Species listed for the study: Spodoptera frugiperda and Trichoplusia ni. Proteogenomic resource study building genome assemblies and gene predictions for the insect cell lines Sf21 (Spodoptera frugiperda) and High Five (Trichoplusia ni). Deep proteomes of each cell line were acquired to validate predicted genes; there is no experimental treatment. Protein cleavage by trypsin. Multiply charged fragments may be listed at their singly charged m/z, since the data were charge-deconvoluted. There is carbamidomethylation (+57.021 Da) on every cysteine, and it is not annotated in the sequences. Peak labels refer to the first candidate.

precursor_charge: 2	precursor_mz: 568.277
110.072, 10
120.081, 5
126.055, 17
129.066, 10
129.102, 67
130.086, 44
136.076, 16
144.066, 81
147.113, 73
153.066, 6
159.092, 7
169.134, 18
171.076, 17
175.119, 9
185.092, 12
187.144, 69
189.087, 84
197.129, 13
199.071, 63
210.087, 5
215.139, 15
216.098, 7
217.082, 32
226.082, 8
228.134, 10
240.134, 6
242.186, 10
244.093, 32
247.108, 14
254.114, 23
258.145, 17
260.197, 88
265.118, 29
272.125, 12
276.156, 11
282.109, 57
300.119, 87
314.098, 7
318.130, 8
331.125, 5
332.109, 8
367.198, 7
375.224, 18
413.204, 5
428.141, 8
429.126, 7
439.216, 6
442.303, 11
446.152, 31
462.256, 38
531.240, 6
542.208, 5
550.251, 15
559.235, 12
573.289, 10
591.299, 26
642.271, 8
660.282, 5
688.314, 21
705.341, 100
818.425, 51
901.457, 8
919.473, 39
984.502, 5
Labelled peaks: 705.341 -> y6, 260.197 -> y2, 300.119 -> b3-H2O, 189.087 -> a2, 147.113 -> y1, 187.144 -> internal TL-CO, 129.102 -> y1-H2O, 199.071 -> b2-H2O, 818.425 -> y7, 130.086 -> y1-NH3, 919.473 -> y8, 462.256 -> y4, 244.093 -> internal NE, 217.082 -> b2, 446.152 -> internal NESD, 591.299 -> y5, 688.314 -> y6-NH3, 375.224 -> y3, 215.139 -> internal TL, 197.129 -> internal TL-H2O, 228.134 -> internal LN, 242.186 -> y2-H2O, 573.289 -> y5-H2O, 332.109 -> internal ESD, 901.457 -> y8-H2O, 226.082 -> internal NE-H2O, 318.130 -> b3, 216.098 -> internal NE-CO, 314.098 -> internal ESD-H2O, 413.204 -> b4-H2O, 331.125 -> internal NES
Best match: DTTLNESDLK
Confidence: 99%
Other contenders: none found
Modified residues: none; Formula: C46H78N12O21; Monoisotopic mass: 1134.5404 Da; Share of listed intensity explained: 69%; Order taken from the database: D1-T2